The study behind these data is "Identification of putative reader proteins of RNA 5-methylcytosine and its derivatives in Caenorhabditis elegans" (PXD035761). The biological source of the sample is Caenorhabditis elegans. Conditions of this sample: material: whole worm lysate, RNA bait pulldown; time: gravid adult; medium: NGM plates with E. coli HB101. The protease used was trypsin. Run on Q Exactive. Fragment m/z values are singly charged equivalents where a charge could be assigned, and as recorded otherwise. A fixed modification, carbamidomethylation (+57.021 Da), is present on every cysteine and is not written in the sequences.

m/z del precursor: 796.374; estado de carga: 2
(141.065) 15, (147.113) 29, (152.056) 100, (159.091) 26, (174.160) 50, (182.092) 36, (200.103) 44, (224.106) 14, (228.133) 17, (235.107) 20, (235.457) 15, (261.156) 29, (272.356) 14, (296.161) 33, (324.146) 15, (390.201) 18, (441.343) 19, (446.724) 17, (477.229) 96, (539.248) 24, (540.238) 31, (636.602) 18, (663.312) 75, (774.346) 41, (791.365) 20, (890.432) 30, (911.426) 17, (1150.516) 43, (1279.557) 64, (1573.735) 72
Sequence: QALEDMIQWSENK (0.99)
PTMs: none
Chemical formula: C68H106N18O24S
Bond coverage: 9 of 12
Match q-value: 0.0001
Protein: T-complex protein 1 subunit gamma (cct-3, Q9N4J8)
Residues: 130-142
Organism: Caenorhabditis elegans
Neutral mass: 1590.733 Da
Stretches of unproven order: Q1-A2, D5-I7
Assignments:
  147.113 y(1)
  261.156 y(2)
  390.201 y(3)
  477.229 y(4)
  663.312 y(5)
  791.365 y(6)
  1150.516 y(9)
  1279.557 y(10)
  200.103 b(2)
  774.346 y(6)-NH3
  182.092 b(2)-H2O
  296.161 b(3)-NH3
  539.248 b(5)-H2O
  540.238 b(5)-NH3
  911.426 b(8)-H2O
  159.091 imm(W)